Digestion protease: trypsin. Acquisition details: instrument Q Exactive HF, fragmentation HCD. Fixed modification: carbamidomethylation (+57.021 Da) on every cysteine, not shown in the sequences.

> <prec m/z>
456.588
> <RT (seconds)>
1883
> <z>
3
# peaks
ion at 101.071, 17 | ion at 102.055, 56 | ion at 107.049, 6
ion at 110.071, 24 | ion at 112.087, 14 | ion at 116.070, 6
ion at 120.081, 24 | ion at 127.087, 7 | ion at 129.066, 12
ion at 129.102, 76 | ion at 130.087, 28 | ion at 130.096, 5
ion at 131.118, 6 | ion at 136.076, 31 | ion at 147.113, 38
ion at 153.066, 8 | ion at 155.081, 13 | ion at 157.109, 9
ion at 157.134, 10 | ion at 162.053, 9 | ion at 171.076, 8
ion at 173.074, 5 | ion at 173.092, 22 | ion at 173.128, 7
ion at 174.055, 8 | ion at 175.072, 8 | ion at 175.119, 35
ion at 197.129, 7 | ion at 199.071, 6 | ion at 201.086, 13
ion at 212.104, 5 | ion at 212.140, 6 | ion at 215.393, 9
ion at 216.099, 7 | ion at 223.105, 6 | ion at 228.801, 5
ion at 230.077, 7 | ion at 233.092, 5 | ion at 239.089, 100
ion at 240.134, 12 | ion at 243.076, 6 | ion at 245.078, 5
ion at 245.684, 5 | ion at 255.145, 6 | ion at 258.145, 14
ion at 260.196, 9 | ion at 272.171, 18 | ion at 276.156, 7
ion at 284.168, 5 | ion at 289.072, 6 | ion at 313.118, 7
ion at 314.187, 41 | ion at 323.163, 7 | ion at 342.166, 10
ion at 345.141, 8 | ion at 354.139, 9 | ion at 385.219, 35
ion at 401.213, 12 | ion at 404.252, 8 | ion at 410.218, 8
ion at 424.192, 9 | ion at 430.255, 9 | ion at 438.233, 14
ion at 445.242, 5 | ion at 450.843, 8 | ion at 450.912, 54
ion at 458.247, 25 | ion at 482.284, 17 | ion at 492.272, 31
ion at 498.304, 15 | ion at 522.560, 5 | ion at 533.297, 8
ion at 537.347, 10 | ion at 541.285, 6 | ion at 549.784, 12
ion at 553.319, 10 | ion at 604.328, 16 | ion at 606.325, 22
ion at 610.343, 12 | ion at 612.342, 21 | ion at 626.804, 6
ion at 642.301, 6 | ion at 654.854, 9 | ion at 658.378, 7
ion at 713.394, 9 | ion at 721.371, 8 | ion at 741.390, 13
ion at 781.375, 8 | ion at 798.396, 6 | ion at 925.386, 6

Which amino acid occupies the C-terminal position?
Arginine, R.

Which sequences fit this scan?
  RLDINEGAARPR, 99%

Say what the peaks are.
102.06 Imm-E, 112.09 Imm-R-NH3, 127.09 b_2-NH3++, 157.11 y_1-H2O+, 175.12 y_1+, 255.15 y_2-NH3+, 272.17 y_2+, 314.19 y_6++, 385.22 b_3+, 450.91 prec-NH3+++, 482.28 y_4-NH3+, 492.27 y_9++, 498.30 b_4+, 549.78 y_10++, 553.32 y_5-NH3+, 606.33 y_11++, 610.34 y_6-NH3+, 612.34 b_5+, 713.39 a_6+, 741.39 b_6+, 781.38 b_7-NH3+

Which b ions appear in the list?
b3, b4, b5 and b6.